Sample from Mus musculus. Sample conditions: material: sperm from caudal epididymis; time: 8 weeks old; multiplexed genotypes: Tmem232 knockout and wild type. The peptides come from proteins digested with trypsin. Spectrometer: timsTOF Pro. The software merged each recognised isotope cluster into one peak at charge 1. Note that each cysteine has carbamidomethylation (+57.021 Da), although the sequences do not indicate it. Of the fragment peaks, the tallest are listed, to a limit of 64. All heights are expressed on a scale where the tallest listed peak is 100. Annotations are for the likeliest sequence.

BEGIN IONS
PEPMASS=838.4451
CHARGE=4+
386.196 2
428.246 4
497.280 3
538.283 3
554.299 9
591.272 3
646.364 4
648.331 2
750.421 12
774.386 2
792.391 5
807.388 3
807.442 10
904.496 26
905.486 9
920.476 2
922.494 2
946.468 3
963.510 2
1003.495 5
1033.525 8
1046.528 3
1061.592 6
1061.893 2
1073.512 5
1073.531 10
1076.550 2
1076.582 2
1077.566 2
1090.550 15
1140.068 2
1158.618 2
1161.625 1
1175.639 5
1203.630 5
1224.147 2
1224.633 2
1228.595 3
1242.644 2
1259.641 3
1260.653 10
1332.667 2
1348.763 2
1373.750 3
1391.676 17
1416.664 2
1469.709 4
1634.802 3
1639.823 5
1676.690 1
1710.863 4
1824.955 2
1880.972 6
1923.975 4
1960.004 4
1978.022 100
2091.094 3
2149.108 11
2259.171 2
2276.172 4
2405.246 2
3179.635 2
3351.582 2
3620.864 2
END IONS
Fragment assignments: no assignments
Proposed peptide: none found